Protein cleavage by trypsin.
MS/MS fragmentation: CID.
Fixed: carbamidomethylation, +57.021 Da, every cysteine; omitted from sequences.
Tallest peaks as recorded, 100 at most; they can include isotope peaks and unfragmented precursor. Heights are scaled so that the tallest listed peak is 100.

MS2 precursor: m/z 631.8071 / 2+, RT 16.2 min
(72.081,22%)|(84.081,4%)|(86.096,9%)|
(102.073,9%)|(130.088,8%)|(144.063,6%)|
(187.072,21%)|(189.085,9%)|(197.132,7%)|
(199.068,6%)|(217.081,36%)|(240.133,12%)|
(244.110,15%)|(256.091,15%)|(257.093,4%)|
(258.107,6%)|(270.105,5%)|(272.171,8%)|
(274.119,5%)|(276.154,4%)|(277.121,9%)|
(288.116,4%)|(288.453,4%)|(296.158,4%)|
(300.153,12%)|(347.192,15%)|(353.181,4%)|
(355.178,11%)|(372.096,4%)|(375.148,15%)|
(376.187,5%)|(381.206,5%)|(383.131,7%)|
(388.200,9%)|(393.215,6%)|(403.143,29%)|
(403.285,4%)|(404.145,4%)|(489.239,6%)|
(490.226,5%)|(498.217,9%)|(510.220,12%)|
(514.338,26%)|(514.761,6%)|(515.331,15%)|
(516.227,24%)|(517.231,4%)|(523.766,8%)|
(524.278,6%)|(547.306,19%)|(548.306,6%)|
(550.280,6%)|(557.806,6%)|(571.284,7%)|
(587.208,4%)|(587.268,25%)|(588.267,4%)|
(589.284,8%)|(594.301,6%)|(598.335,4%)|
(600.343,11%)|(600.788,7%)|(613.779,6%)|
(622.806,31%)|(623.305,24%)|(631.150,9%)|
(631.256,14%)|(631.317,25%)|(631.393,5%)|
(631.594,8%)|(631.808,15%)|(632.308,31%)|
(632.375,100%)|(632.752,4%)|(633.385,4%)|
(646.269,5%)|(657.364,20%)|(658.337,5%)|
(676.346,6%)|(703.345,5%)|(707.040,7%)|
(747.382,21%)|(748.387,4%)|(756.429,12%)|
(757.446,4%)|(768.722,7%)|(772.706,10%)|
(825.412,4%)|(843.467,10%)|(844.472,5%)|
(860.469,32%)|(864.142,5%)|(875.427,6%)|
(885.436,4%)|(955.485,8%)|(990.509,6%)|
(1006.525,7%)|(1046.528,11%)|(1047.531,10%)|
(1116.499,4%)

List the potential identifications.
DTGELAESLAEK - high, 99%

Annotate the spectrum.
imm K-NH3	84.081
imm L/I	86.096
y1-NH3	130.088
a2	189.085
b2-H2O	199.068
b2	217.081
b3-H2O	256.091
b3-H2O iso1	257.093
internal TGE-H2O	270.105
y2	276.154
internal TGE	288.116
internal GEL	300.153
y3	347.192
a4	375.148
b4	403.143
b4 iso1	404.145
b5-H2O	498.217
y10-H2O++	514.761
b5	516.227
b5 iso1	517.231
y10++	523.766
y5	547.306
y5 iso1	548.306
b6	587.268
b6 iso1	588.267
precursor-H2O++	622.806
precursor-H2O++ iso1	623.305
precursor++	631.808
y6-H2O	658.337
y6	676.346
y7	747.382
y7 iso1	748.387
y8	860.469
y10	1046.528
y10 iso1	1047.531
b11	1116.499

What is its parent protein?
LRRC37A/B like protein 1 C-terminal domain-containing protein (LOC100063851, A0A9L0T5T2), residues 2027 to 2038.

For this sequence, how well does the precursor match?
theoretical_mz=631.8092; error=-3.3 ppm.

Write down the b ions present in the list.
b2, b4, b5, b6 and b11.

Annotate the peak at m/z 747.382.
m/z 747.382 = y7; the last 7 residues (AESLAEK), charge 1+.